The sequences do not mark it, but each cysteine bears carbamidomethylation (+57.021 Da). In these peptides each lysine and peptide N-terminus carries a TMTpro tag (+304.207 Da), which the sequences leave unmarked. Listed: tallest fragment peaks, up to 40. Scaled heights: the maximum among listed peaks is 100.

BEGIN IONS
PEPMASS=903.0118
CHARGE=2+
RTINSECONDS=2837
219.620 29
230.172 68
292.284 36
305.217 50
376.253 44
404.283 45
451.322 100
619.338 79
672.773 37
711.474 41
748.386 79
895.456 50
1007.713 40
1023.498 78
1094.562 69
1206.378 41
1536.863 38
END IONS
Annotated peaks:
whole tag: 305.217
b1: 376.253
y1: 451.322
b3: 619.338
y3: 711.474
b4: 748.386
b5: 895.456
b6: 1023.498
b7: 1094.562
Potential peptides: {"ANEEFQAFLK": "very strong"}
Modifications: only the fixed ones
Elemental formula: C71[13C]14H131N15[15N]4O23
Monoisotopic mass: 1804.0016 Da
Explained intensity: 64%
Bonds covered: 7 of 9
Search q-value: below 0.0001
Neutral mass: 1804.009 Da

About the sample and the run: Species of origin: Mus musculus. The sample: material: medial prefrontal cortex. Digestion protease: trypsin. Recorded on Orbitrap Fusion Lumos.